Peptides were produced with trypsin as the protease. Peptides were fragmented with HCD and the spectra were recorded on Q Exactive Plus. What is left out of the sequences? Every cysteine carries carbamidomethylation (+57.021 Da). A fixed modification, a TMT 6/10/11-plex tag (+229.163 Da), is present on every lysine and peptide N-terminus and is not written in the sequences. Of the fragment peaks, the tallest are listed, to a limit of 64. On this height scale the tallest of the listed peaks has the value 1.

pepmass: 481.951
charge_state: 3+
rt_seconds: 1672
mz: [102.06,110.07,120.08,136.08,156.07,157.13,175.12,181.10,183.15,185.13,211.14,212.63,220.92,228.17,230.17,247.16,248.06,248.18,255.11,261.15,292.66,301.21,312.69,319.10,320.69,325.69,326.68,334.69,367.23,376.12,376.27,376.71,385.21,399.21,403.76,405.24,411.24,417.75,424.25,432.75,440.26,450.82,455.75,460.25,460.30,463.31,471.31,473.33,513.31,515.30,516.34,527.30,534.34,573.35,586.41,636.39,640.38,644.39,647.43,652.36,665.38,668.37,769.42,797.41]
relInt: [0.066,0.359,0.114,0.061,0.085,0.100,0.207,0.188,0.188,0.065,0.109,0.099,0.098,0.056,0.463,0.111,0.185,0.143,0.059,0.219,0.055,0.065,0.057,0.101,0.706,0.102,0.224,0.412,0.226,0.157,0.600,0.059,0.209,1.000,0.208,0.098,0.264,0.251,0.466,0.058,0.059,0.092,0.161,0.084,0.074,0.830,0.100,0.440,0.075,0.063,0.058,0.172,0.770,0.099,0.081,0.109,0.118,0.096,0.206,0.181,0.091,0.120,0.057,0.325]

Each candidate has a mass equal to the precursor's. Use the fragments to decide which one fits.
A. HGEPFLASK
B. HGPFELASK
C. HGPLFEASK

The answer is B.

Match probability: 99%
Marked peaks: 376.27 y1, 463.31 y2, 534.34 y3, 647.43 y4, 367.23 b1, 424.25 b2, 212.63 b2++, 261.15 b3++, 668.37 b4, 334.69 b4++, 797.41 b5, 399.21 b5++, 455.75 b6++, 516.34 y3-H2O, 640.38 a4, 769.42 a5, 157.13 internal LA-CO, 185.13 internal LA, 102.06 immonium E, 110.07 immonium H, 120.08 immonium F, 230.17 whole tag